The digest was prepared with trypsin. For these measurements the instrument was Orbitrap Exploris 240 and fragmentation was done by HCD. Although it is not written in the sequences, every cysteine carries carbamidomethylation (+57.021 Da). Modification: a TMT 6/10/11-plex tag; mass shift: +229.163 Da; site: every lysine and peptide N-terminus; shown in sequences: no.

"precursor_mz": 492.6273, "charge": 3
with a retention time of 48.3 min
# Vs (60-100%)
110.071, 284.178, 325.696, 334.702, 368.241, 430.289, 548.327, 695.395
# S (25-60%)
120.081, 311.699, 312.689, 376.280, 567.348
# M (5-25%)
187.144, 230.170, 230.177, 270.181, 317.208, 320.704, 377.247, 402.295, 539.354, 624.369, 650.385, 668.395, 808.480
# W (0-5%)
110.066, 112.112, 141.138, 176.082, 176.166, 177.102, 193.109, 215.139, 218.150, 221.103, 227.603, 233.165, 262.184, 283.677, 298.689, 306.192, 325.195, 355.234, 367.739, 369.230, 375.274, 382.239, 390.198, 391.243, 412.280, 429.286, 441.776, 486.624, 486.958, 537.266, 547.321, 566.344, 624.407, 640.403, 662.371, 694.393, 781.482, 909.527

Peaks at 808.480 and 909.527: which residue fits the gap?
With a residue mass of 101.048, threonine (T) matches the gap of 101.047.

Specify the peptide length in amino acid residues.
A total of 9 residues.

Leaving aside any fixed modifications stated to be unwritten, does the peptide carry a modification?
No modification to report.

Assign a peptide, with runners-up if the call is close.
SLHTLFGDK (0.99)

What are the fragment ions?
m/z 376.280: y1
m/z 548.327: y3
m/z 695.395: y4
m/z 808.480: y5
m/z 909.527: y6
m/z 430.289: b2
m/z 567.348: b3
m/z 284.178: b3^2+
m/z 668.395: b4
m/z 334.702: b4^2+
m/z 781.482: b5
m/z 391.243: b5^2+
m/z 412.280: b2-H2O
m/z 650.385: b4-H2O
m/z 325.696: b4-H2O^2+
m/z 382.239: b5-H2O^2+
m/z 402.295: a2
m/z 539.354: a3
m/z 640.403: a4
m/z 486.624: parent-H2O^3+
m/z 187.144: internal TL-CO
m/z 215.139: internal TL
m/z 110.071: Imm-H
m/z 120.081: Imm-F
m/z 230.170: whole tag
m/z 486.958: parent-H2O^3+ 13C

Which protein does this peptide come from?
Albumin (Alb, P07724), residues 89 to 97 (other genes whose proteins hold it: 1).

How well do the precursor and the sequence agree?
The deviation from the calculated m/z of 492.6256 is +3.5 ppm.